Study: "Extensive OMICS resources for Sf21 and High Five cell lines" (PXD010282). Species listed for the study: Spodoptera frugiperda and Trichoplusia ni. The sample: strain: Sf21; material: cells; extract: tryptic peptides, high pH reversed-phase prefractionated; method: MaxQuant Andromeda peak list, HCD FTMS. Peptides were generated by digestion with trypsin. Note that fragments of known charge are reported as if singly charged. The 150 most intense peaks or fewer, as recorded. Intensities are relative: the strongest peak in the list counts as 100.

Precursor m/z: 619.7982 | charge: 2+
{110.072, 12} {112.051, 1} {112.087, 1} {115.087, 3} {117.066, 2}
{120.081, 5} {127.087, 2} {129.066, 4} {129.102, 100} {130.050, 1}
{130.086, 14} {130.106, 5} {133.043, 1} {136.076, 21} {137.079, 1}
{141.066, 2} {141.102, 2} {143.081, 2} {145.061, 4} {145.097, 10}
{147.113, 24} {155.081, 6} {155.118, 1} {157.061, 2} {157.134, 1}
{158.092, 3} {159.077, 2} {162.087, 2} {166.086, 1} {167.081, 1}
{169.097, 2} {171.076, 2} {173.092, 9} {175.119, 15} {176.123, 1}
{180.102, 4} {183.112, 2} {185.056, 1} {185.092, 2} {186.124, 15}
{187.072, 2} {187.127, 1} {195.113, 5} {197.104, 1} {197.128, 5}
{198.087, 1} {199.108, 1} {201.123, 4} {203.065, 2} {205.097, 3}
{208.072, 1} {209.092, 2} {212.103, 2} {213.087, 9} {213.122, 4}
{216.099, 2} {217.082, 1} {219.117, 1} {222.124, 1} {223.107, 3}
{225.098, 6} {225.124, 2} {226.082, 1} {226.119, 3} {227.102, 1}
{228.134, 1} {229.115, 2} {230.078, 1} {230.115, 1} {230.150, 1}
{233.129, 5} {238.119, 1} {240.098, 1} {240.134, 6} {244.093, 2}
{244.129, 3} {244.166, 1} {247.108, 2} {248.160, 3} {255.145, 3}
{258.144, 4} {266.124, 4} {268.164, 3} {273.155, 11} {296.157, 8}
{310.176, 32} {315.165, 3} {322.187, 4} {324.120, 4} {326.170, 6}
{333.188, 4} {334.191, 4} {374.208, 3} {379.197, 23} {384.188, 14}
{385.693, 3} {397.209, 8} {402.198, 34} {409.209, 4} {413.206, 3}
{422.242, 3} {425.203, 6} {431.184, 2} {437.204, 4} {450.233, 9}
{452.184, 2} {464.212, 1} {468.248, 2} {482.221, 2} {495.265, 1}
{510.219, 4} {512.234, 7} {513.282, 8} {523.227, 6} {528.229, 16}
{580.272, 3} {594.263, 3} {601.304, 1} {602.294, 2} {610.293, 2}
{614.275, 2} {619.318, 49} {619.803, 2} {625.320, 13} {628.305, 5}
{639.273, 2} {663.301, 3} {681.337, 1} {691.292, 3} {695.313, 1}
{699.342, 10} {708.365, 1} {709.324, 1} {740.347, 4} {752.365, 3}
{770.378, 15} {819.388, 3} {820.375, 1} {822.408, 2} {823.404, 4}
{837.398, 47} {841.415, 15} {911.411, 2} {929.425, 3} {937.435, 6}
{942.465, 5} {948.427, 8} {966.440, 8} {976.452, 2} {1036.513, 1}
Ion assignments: [(129.102, "y1-H2O"), (837.398, "y7"), (402.198, "b4"), (310.176, "y2"), (147.113, "y1"), (136.076, "immonium Y"), (528.229, "int. PDLSD"), (384.188, "b4-H2O"), (130.086, "y1-NH3"), (625.320, "y5"), (273.155, "b3"), (966.440, "y8"), (948.427, "y8-H2O"), (512.234, "y4"), (425.203, "y3"), (326.170, "int. PDL"), (130.106, "y1-H2O 13C"), (145.061, "b2"), (740.347, "y6"), (315.165, "int. GKE"), (255.145, "b3-H2O"), (691.292, "int. PDLSDY"), (929.425, "b9"), (819.388, "y7-H2O"), (117.066, "a2"), (911.411, "b9-H2O"), (482.221, "b5-NH3"), (614.275, "b6"), (137.079, "immonium Y 13C"), (820.375, "y7-NH3")]
Assignment: SGKEPDLSDYK (secure)
Mods: none
Molecular formula: C53H83N13O21
Theoretical neutral mass: 1237.5826 Da
Backbone bonds with an ion: 9 of 10
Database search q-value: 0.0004